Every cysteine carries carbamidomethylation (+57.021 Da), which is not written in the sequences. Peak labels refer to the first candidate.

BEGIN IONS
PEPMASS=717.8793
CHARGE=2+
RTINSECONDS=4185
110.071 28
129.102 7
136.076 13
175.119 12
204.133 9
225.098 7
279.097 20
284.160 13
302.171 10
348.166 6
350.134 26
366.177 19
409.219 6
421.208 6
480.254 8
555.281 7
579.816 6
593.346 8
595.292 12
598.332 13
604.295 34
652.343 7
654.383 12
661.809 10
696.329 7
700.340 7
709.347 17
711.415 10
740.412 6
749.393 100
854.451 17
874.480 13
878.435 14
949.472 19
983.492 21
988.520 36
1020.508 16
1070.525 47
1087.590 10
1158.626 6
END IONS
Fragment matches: y1 +R (175.119); y6 (652.343); y7 +P (749.393); y8 +E (878.435); y9 +A (949.472); y10 +A (1020.508); b3 +TSI (302.171); b3-H2O (284.160); internal-EPPP (421.208)
Shortlist:
- TSILAAEPPPPGER (very high, 99%)
Modifications: none
Elemental formula: C63H103N17O21
Intensity explained: 31%
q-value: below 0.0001
Neutral mass: 1433.744 Da
Residues the ladder does not order: T1-I3, P9-E13
Another precursor seems to contribute: YDAVNYISHGIGK/2 at m/z 718.86, with y2 (204.133); b2 (279.097); b3 (350.134); y6 (598.332); y7 (711.415); y8 (874.480); y9 (988.520); y10 (1087.590); y11 (1158.626)

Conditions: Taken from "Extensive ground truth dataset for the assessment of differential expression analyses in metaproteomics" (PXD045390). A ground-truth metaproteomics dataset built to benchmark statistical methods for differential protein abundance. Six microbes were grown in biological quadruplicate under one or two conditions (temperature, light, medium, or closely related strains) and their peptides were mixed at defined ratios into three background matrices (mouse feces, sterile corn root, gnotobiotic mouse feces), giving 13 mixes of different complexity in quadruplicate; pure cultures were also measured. The proteins underwent trypsin digestion. How were the spectra acquired? On Orbitrap Exploris 480, using HCD.